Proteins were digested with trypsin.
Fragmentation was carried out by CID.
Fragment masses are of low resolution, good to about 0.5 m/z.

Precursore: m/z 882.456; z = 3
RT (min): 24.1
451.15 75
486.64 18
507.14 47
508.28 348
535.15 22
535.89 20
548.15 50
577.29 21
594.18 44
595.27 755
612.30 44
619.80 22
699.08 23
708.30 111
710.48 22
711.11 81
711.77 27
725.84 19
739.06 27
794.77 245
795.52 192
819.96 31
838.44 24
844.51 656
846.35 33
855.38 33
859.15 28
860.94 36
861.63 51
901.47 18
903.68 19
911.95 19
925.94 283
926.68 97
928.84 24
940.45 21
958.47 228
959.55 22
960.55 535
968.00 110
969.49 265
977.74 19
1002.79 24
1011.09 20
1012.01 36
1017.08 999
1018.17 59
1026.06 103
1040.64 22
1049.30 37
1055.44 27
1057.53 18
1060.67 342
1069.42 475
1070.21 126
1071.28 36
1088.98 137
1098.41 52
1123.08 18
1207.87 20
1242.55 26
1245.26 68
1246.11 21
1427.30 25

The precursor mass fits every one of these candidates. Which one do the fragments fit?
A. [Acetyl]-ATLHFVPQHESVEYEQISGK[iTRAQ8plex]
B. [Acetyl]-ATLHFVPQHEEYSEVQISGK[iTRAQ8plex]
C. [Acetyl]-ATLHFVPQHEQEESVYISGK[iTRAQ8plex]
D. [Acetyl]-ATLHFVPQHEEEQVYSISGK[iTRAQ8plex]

Option D.

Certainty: high
Labelled peaks:
451.15: y1
508.28: y2
577.29: y3-H2O
594.18: b5-H2O
595.27: y3
612.30: b5
708.30: y4
711.11: b6
794.77: b13++
795.52: y5
844.51: b14++
855.38: y12++
925.94: b15++
940.45: y6-H2O
958.47: y6
959.55: y6 iso1
960.55: b16-H2O++
968.00: y14++
969.49: b16++
1017.08: b17-H2O++ or y15++
1026.06: b17++
1055.44: b9-H2O
1057.53: y7
1060.67: b18-H2O++
1069.42: b18++
1088.98: b19-H2O++